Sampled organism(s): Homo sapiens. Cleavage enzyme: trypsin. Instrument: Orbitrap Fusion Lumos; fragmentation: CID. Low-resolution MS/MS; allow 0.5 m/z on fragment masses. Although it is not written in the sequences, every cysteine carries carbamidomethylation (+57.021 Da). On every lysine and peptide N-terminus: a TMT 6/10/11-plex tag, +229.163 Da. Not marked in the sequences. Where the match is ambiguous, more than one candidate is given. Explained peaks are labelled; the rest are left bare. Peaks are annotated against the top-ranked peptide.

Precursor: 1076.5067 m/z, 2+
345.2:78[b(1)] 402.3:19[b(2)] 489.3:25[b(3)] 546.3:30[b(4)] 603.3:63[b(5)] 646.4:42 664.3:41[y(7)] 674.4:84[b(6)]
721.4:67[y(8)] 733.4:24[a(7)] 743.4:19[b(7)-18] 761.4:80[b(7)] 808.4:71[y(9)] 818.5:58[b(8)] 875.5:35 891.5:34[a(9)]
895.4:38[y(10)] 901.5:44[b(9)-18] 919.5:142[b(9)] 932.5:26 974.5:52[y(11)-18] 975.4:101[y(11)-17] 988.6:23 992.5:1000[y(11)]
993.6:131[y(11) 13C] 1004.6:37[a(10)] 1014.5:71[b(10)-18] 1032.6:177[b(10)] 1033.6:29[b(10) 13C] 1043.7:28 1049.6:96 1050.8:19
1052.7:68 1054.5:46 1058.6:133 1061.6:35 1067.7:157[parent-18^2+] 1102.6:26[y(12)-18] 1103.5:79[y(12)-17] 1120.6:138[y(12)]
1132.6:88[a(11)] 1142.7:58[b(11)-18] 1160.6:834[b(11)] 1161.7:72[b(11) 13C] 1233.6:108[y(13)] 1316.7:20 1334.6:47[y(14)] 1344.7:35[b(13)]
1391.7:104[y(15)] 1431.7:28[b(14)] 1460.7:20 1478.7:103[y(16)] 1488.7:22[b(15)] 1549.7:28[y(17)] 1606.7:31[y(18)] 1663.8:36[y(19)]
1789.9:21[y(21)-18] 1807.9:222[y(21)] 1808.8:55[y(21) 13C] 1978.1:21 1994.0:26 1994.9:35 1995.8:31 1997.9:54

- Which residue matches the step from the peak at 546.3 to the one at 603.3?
  The distance between the peaks is 57.0, which fits the residue mass of glycine (G), 57.0.

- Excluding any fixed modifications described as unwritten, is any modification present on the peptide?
  No reportable modification.

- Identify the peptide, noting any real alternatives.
  DGSGGASGTLQPSSGGGSSNSR
Certainty: 99%
Other candidates: n/a

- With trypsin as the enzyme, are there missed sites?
  Count: 0.

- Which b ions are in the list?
  b1, b2, b3, b4, b5, b6, b7, b8, b9, b10, b11, b13, b14 and b15.